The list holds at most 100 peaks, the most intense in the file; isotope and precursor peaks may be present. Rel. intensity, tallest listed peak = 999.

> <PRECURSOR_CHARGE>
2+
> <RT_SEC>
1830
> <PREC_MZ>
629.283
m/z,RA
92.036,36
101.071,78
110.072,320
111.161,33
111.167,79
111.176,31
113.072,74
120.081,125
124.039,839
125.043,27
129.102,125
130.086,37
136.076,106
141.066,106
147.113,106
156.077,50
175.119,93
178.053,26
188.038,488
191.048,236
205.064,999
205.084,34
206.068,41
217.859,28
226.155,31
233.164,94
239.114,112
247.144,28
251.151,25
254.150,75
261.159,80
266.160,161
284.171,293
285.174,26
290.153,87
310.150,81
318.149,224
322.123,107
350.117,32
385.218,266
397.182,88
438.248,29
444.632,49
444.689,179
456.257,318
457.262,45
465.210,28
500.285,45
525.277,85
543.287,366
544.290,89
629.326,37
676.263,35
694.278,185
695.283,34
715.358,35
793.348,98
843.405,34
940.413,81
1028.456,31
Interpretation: GM[+15.9949]IFVC[+47.9847]SATHK, 90%
Modifications: oxidation on M2 and trioxidation on C6
Theoretical neutral mass: 1256.5529 Da
Share of listed intensity explained: 64%
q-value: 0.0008
Protein match: Splicing factor 3B subunit 3 (SF3B3, Q15393)
Protein positions: 284-294
Protein's organism: Homo sapiens
Neutral mass: 1256.551 Da
Order not shown by the fragments: G1-M2
Marked peaks: immonium H 110.07, immonium F 120.08, y1-H2O 129.10, y1-NH3 130.09, b2-CH4SO 141.07, y1 147.11, b2 205.06, b2 isotope 206.07, IF-CO internal 233.16, TH internal 239.11, FV internal 247.14, b3-CH4SO 254.15, IF internal 261.16, y2-H2O 266.16, y2 284.17, y2 isotope 285.17, a3 290.15, ATH internal 310.15, b3 318.15, y3 385.22, y7++ 397.18, y4-H2O 438.25, y4 456.26, y4 isotope 457.26, b4 465.21, b5-CH4SO 500.29, y5-H2O 525.28, y5 543.29, y5 isotope 544.29, y6-H2O 676.26, y6 694.28, y6 isotope 695.28, y7 793.35, y8 940.41

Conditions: Sample: Homo sapiens. Sample conditions: strain: Flp-In T-REx HEK293; material: cell lysate; genotype: stable expression of EGFP-CALCOCO1; treatment: bait: EGFP-CALCOCO1; extract: GFP immunoprecipitate. Proteins were proteolysed with trypsin. The peptide ions were fragmented by HCD; the mass spectrometer was Q Exactive.